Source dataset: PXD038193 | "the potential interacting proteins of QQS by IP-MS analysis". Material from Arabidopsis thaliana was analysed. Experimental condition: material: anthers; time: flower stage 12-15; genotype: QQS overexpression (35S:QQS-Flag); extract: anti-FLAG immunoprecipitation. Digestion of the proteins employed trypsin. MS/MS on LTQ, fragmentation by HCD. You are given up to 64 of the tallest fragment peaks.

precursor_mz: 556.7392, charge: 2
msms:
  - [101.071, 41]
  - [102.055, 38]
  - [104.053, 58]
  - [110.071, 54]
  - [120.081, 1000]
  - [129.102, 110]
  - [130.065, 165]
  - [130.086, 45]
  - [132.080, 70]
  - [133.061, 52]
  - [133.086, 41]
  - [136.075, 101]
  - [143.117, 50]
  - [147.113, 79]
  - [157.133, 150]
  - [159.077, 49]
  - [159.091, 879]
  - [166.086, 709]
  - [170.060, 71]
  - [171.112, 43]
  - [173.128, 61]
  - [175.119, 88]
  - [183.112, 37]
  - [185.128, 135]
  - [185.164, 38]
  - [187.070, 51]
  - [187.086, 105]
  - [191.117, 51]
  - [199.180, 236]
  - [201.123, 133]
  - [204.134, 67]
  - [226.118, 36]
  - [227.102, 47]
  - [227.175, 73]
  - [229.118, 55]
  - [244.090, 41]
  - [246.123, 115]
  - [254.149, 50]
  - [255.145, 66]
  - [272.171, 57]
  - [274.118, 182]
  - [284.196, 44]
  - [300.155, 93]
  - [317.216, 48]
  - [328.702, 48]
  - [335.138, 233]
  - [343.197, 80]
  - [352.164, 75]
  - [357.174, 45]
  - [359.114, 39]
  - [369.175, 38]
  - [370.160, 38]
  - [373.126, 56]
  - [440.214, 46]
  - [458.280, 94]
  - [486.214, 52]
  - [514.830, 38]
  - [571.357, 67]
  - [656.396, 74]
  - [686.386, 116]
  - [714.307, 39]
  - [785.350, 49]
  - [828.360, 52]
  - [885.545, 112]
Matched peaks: 104.053 is imm(M) | 120.081 is imm(F) | 157.133 is a(2) | 159.077 is int. AD-CO | 159.091 is imm(W) | 166.086 is y(1) | 185.128 is b(2) | 187.070 is int. AD | 244.090 is int. ADG | 246.123 is int. SW-CO | 274.118 is int. SW | 300.155 is b(3) | 352.164 is y(2) | 486.214 is b(5)
Putative peptide: IADADGMSWF [near certain]
Mods: none; Formula: C50H69N11O16S; Monoisotopic mass: 1111.4644 Da; Matched intensity: 51%; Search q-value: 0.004